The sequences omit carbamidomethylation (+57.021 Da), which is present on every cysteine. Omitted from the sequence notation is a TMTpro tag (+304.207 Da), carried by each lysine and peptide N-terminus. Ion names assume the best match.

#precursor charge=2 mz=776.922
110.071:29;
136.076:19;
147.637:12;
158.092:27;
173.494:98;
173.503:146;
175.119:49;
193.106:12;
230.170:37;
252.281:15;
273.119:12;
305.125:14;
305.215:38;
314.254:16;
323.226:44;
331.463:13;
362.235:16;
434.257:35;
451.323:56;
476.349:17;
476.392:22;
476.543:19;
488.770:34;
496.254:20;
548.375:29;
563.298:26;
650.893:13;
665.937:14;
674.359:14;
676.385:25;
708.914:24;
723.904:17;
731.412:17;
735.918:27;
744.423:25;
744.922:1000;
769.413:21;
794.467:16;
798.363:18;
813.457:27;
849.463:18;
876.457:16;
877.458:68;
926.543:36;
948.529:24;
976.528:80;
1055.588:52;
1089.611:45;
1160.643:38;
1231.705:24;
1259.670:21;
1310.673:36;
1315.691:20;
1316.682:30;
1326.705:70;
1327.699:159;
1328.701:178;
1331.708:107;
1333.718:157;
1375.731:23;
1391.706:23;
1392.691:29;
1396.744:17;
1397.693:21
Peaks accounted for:
175.119	y1
434.257	b1
563.298	b2
676.385	b3
877.458	b5
976.528	b6
1089.611	b7
1160.643	b8
158.092	y1-NH3
305.125	y2-NH3
813.457	y8-CH4SO
926.543	y9-CH4SO
1055.588	y10-CH4SO
849.463	a5
948.529	a6
744.922	precursor-CH4SO^2
305.215	cleaved tag
Peptide: EELSNVLAAM[+15.9949]R
Match confidence: fairly confident
Mods: oxidation on M10
Backbone bonds with an ion: 8 of 10
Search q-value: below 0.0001
Measured neutral mass: 1551.829 Da

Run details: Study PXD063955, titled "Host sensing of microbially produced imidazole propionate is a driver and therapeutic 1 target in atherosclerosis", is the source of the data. The sample analysed here came from Mus musculus. Digestion was done with trypsin. Which instrument and fragmentation? Orbitrap Fusion and HCD.